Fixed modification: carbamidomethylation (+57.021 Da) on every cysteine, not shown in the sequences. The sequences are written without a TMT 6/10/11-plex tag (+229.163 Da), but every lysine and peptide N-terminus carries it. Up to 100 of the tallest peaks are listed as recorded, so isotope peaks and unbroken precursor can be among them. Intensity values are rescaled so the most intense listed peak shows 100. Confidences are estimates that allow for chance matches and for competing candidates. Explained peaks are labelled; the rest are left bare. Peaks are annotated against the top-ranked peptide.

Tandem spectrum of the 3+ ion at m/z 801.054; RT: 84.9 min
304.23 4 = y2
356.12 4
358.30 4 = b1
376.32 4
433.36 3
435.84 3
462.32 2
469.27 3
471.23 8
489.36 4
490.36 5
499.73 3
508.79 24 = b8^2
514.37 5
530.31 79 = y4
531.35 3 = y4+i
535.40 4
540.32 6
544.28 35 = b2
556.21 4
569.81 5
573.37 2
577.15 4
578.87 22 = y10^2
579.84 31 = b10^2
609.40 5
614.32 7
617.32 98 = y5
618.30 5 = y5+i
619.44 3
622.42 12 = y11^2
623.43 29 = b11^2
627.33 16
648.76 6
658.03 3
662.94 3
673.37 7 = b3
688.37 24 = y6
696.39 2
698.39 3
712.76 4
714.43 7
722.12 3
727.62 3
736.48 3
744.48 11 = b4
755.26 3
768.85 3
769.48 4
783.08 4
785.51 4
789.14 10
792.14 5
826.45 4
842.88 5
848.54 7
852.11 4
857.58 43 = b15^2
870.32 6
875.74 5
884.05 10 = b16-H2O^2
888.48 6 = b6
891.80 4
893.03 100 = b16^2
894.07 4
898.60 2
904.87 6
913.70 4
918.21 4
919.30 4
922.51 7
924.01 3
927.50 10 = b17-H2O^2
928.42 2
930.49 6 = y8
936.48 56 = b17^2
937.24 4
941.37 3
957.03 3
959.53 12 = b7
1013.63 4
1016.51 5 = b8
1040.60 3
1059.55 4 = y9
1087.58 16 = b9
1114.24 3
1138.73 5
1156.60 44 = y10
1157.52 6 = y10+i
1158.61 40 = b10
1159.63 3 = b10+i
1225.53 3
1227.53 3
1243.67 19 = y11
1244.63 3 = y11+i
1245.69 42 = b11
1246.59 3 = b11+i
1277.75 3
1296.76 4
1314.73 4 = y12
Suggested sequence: QWEAGSAGAASPEELASPEER
ID confidence: confident, 99%
PTMs: only the fixed ones
Formula: C99[13C]4H158N27[15N]O38
Monoisotopic mass: 2400.1396 Da
Bonds covered: 16 of 20
Protein match: Kelch repeat and BTB domain-containing protein 11 (KBTBD11, O94819)
Measured neutral mass: 2400.140 Da
Order not fixed by the main ion series: G5-S6, E14-L15, P18-E19, E20-R21

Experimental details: Species of origin: Homo sapiens. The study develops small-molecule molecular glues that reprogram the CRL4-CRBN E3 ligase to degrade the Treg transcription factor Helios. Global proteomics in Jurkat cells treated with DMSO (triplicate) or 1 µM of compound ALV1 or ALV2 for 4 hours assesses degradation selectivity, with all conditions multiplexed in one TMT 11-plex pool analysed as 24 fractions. Sample details: run type: fraction series; strain: Jurkat; material: cells; health: T-cell acute lymphoblastic leukemia cell line; time: 4 hours; tmt channels: vehicle (DMSO) x3, ALV1 1 µM, ALV2 1 µM; fraction: 14. Cleaved with trypsin. Instrument: Orbitrap Fusion Lumos; fragmentation: CID. Expect fragment mass errors of up to 0.5 m/z.